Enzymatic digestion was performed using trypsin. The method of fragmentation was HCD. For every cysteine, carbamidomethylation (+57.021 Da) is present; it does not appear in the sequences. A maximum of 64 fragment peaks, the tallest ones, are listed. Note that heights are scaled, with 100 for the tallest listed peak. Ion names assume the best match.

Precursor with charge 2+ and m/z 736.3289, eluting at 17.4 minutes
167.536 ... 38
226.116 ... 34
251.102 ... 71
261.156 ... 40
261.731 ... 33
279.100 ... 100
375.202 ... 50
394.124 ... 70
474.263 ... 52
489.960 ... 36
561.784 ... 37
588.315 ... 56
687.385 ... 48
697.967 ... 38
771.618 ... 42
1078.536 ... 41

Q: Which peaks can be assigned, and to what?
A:
b2 279.100
a2 251.102
b3 394.124
y5 588.315
y3 375.202
y6 687.385
y9 1078.536
y2 261.156

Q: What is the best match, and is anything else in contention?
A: {"YDDYNNVNVNNK": "very high, 99%"}

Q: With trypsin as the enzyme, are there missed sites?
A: No missed sites.

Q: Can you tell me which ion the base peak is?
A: m/z 279.100 is b2: the first 2 residues (YD), charge 1+.

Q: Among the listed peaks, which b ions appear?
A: b2 and b3.

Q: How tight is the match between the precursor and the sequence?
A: The error is +3.9 ppm, given a calculated m/z of 736.3260.